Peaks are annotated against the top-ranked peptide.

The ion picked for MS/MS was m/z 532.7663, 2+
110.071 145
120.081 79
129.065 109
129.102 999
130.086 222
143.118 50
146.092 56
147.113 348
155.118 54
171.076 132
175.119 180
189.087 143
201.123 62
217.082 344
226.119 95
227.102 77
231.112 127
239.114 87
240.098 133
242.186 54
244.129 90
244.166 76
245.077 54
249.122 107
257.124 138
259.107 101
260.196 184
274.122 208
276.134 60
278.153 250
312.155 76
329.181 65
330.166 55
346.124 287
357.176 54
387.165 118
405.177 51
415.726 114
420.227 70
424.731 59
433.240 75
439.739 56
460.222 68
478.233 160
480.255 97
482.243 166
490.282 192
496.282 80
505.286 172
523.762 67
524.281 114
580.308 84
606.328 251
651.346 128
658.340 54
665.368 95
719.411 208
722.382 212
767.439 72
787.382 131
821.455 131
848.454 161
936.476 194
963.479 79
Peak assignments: y1+ 147.11, y2+ 278.15, y4+ 478.23, y5+ 606.33, y6+ 719.41, y7+ 848.45, y7++ 424.73, y8+ 963.48, y8++ 482.24, b2+ 217.08, b3+ 346.12, b6+ 658.34, b7+ 787.38, y1-H2O+ 129.10, y1-NH3+ 130.09, y4-H2O+ 460.22, y7-H2O++ 415.73, a2+ 189.09, precursor-H2O++ 523.76, internal KAE 329.18
Best hit: TDEIKAEMK, 99%
Molecular formula: C44H77N11O17S
Bonds covered: 8 of 8
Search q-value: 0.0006

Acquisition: Experimental condition: organism: Brassica napus; material: rapeseed protein isolate; extract: alkaline extraction, acid precipitation, soluble at pH 7.2, ultrafiltration 3 kDa. The protease used was trypsin. The measurements used Orbitrap Exploris 480 as the mass spectrometer and HCD for fragmentation.